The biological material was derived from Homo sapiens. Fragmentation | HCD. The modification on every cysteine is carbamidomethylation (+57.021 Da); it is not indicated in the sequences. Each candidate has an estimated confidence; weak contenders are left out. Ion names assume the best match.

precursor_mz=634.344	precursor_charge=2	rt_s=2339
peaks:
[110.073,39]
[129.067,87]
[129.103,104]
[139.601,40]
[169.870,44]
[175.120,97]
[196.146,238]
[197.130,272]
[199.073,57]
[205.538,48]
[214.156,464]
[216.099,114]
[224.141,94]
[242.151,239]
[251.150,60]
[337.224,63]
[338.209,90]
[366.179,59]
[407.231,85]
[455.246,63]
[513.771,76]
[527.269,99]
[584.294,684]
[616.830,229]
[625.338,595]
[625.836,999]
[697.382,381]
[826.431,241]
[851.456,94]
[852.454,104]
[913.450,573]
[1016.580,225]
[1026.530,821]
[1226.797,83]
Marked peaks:
175.120  y1
527.269  y4
584.294  y5
697.382  y6
826.431  y7
913.450  y8
1026.530  y9
513.771  y9^2
242.151  b2
224.141  b2-H2O
337.224  b3-H2O
338.209  b3-NH3
214.156  a2
625.338  prec-H2O^2
625.836  prec-NH3^2
216.099  int. TN
110.073  imm(H)
Match: QILSELGHTNR [secure, 99%]
Theoretical neutral mass: 1266.6680 Da
Bond coverage: 7 of 10
Stretches of unproven order: Q1-I2, H8-N10